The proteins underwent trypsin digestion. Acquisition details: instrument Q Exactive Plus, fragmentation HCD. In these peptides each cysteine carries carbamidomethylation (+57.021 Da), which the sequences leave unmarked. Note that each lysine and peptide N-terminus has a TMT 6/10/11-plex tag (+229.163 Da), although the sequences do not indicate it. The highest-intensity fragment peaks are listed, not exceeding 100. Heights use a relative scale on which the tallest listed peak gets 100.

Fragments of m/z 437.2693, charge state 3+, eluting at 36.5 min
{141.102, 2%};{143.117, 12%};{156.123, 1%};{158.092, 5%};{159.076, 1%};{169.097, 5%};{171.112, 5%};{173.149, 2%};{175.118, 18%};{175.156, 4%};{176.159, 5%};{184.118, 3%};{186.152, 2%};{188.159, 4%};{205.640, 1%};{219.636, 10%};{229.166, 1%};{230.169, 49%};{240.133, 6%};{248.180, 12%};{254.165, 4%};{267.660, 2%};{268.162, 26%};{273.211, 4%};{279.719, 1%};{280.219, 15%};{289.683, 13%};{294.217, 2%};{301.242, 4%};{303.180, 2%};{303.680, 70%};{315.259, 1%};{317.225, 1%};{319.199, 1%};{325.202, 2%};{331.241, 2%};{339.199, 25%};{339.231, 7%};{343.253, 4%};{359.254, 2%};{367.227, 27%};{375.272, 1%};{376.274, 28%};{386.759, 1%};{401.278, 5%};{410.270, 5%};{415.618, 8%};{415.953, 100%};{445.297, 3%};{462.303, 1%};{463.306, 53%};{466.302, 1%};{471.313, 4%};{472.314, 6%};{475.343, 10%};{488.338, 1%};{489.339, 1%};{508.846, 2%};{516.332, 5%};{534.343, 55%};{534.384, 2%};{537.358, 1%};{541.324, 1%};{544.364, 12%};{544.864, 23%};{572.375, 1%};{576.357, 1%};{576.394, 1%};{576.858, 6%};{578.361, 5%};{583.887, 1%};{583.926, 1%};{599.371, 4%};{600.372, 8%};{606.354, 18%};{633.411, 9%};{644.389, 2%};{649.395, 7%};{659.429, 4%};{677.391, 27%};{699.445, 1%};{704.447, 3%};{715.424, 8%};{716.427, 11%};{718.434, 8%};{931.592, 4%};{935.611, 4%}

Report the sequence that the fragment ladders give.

With m/z 437.2693 and charge 3+, the precursor has a neutral mass of 1308.786 Da.

y series, reading in from the C-terminus, initial value water plus a proton (19.018):
y1 376.274: +357.256 = K(+229.16)
y2 463.306: +87.032 = S
y3 534.343: +71.037 = A
y4 633.411: +99.068 = V
y5 704.447: +71.036 = A
From the last y ion to the intact peptide (MH+): 605.35 = a gap that this step does not resolve

b ions, from the N-terminus, starting at a proton (1.007):
b1 367.227: +366.220 = H with the terminal +229.16
b 606.354: +239.127 = a gap that this step does not resolve
b 677.391: +71.037 = A

Sequence with mass gaps: H(239.127 Da)AVASK.

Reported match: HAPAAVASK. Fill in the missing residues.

Gap 239.127 -> APA (239.127)
Whole peptide: calculated 1308.792 Da, measured 1308.786.

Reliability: near certain, 99%
Peaks accounted for: 141.10 [AP-CO internal] | 143.12 [AV-CO internal] | 159.08 [AS internal] | 169.10 [AP internal] | 171.11 [AV internal] | 184.12 [b(1)(2+)] | 219.64 [b(2)(2+)] | 230.17 [tag ion] | 240.13 [APA internal] | 268.16 [b(3)(2+)] | 303.68 [b(4)(2+)] | 339.20 [b(5)(2+)] | 339.23 [a(1)] | 367.23 [b(1)] | 376.27 [y(1)] | 410.27 [a(2)] | 445.30 [y(2)-H2O] | 463.31 [y(2)] | 516.33 [y(3)-H2O] | 534.34 [y(3)] | 578.36 [a(4)] | 606.35 [b(4)] | 633.41 [y(4)] | 649.40 [a(5)] | 677.39 [b(5)] | 704.45 [y(5)]